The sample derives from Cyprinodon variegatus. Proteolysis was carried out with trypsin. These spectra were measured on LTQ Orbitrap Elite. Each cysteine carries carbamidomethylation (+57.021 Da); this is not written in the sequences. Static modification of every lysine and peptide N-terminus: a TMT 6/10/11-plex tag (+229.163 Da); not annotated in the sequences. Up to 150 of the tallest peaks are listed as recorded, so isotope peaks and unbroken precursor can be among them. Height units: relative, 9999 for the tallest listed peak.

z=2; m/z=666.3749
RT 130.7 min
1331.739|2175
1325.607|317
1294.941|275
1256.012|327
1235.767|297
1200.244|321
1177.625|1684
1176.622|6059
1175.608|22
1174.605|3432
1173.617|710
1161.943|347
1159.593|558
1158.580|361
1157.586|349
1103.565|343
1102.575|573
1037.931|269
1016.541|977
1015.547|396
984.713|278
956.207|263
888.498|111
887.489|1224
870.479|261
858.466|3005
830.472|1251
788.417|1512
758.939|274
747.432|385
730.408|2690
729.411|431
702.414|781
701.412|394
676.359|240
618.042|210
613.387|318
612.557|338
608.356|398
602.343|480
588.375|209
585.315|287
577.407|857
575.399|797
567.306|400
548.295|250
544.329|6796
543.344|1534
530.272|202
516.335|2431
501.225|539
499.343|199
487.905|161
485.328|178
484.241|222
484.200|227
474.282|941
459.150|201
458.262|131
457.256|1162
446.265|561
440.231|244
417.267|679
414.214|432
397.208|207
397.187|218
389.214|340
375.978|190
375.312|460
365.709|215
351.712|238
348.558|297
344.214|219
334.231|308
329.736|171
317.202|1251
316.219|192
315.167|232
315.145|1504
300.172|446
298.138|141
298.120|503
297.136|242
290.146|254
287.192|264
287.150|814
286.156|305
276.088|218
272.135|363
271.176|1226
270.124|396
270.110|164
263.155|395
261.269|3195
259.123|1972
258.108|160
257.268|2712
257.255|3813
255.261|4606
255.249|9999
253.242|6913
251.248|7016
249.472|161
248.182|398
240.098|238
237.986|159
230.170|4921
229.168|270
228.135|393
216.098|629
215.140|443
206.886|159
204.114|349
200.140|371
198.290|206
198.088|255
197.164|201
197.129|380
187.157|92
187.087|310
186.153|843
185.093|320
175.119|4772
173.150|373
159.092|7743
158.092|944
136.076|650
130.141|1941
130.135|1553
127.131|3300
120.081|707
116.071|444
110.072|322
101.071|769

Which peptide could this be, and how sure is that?
SQVWQWIR (confidence 99%)

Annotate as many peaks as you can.
y1: 175.119
y3: 474.282
y4: 602.343
y5: 788.417
y6: 887.489
y7: 1015.547
b1: 317.202
b3: 544.329
b4: 730.408
b5: 858.466
y1-NH3: 158.092
y2-NH3: 271.176
y3-NH3: 457.256
y4-NH3: 585.315
a2: 417.267
a3: 516.335
a4: 702.414
a5: 830.472
precursor: 1331.739
int QVW: 414.214
int WQW: 501.225
Q immonium: 101.071
W immonium: 159.092
tag ion: 230.170
tag reporter: 127.131
tag reporter: 130.135
tag reporter: 130.141
y3-NH3 13C: 458.262
y6 13C: 888.498

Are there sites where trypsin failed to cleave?
None present.

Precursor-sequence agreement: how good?
A theoretical m/z of 666.3747 puts the error at +0.3 ppm.